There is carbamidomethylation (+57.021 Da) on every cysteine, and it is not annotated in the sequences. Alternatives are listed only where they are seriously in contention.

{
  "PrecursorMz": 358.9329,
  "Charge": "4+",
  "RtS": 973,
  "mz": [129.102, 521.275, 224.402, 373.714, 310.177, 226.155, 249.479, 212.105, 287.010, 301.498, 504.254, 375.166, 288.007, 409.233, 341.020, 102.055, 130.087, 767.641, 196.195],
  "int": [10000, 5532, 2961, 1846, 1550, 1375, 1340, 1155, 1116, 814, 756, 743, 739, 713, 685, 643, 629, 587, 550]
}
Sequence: NEDKEAPKPNYK (prob. 0.90)
PTMs: none; Chemical formula: C62H97N17O22; Calculated monoisotopic mass: 1431.6994 Da; Error: +2.1 ppm; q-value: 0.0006
Fragment ions: 129.102 y1-H2O, 521.275 y4, 373.714 y6++, 310.177 y2, 249.479 y6+++, 375.166 int(PNY), 409.233 y7++, 102.055 imm(E), 130.087 y1-NH3

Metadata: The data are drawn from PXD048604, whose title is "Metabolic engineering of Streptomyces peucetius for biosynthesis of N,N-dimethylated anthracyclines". Organism of origin: Streptomyces peucetius subsp. caesius. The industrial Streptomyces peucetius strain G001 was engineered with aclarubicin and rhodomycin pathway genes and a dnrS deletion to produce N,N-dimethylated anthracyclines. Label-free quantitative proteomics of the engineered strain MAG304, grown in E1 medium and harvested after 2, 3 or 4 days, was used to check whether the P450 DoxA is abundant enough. Cleaved with trypsin. Data were collected with HCD fragmentation on Q Exactive HF.